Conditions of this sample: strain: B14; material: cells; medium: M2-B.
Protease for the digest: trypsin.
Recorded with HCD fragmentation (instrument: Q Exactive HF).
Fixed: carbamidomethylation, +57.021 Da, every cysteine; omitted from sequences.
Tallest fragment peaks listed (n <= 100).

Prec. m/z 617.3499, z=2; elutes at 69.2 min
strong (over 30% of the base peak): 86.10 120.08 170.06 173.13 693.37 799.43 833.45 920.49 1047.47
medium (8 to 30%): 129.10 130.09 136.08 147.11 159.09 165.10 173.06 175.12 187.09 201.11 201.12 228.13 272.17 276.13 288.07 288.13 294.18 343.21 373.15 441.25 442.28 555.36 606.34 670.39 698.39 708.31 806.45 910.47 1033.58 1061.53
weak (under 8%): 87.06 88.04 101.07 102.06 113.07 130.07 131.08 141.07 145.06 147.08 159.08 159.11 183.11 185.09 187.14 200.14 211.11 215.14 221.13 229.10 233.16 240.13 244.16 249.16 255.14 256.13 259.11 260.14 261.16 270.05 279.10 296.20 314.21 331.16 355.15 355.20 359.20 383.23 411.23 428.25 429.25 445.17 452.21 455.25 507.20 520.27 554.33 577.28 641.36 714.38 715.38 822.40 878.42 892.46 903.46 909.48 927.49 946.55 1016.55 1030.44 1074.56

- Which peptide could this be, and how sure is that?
  SILNISGQFVR
Confidence: 0.99

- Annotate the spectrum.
  175.12 y1; 606.34 y5; 693.37 y6; 806.45 y7; 920.49 y8; 1033.58 y9; 201.12 b2; 314.21 b3; 428.25 b4; 1016.55 y9-NH3; 183.11 b2-H2O; 296.20 b3-H2O; 411.23 b4-NH3; 173.13 a2; 86.10 Imm-L/I; 87.06 Imm-N; 101.07 Imm-Q; 120.08 Imm-F
Probable second peptide in the scan: GTFQTGSLFFK (2+, m/z 616.82): 147.11 y1; 159.08 b2; 294.18 y2; 441.25 y3; 554.33 y4; 641.36 y5; 698.39 y6; 799.43 y7; 1074.56 y9